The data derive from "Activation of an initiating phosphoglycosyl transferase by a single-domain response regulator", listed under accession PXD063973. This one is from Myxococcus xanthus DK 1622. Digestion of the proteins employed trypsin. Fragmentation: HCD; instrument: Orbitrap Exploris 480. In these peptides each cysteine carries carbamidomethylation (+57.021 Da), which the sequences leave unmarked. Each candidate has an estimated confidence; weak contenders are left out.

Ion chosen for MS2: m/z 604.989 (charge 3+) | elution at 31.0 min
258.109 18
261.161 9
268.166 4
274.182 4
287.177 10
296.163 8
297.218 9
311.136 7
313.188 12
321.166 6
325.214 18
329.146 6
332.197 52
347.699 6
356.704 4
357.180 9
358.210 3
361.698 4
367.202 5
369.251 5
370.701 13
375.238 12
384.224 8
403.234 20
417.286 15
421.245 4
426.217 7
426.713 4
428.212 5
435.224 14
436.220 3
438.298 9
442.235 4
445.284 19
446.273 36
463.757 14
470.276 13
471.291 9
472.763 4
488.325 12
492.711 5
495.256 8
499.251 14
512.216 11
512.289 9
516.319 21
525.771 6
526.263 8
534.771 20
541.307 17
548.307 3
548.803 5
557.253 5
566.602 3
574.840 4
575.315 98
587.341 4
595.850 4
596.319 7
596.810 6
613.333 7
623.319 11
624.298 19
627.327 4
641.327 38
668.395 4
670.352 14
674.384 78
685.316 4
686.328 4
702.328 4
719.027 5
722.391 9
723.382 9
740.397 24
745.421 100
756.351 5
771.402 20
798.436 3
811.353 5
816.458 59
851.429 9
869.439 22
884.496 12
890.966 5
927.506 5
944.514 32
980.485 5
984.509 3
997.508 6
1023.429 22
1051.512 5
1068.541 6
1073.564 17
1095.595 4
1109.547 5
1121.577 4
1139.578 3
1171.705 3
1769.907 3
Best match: QAIAQEVEQAAVEATVR (confidence 0.99)
Modified residues: none
Formula: C76H129N23O28
Calculated mass: 1811.9377 Da
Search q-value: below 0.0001
Protein's organism: Myxococcus xanthus
Residues whose order the peaks leave open: Q1-I3, T15-R17
Explained peaks: 745.421 y7, 575.315 y5, 674.384 y6, 816.458 y8, 641.327 b6, 446.273 y4, 944.514 y9, 740.397 b7, 869.439 b8, 624.298 b6-NH3, 258.109 internal QE, 1073.564 y10, 463.757 y9-H2O^2+, 313.188 b3, 375.238 y3, 623.319 b6-H2O, 357.180 internal QEV, 512.289 b5, 851.429 b8-H2O, 722.391 b7-H2O, 495.256 b5-NH3, 384.224 b4, 296.163 b3-NH3, 311.136 internal AQE-H2O, 613.333 a6, 997.508 b9, 1068.541 b10, 329.146 internal AQE, 367.202 b4-NH3, 428.212 internal AQEV, 1051.512 b10-NH3, 1121.577 b11-H2O, 472.763 y9^2+, 1139.578 b11, 358.210 y3-NH3